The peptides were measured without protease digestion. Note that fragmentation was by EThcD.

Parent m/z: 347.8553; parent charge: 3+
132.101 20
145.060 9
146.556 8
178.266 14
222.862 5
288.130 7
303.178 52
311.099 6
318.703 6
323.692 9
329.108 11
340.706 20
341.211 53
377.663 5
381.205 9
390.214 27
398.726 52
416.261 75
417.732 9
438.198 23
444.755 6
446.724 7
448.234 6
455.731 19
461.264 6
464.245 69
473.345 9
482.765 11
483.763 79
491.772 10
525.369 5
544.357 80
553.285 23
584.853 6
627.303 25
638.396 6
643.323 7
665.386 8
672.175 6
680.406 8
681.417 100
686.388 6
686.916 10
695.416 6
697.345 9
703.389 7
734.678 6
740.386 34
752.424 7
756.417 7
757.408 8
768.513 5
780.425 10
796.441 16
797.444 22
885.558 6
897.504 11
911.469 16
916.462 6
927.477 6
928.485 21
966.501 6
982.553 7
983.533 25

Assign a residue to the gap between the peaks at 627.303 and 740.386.
It works out to 113.083, which fits leucine or isoleucine (L/I) (residue mass 113.084).

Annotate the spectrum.
y1 132.10; c2 303.18; b5-H2O^2 323.69; c5^2 341.21; b6-H2O^2 381.21; b6^2 390.21; c6^2 398.73; c3 416.26; b7-H2O^2 446.72; b7^2 455.73; c7^2 464.25; c4 544.36; z5 627.30; y5 643.32; c5-H 680.41; c5 681.42; z6 740.39; c6 796.44; c7 927.48

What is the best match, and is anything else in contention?
ERLKHDML (confidence 0.99)

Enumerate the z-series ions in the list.
z5 and z6.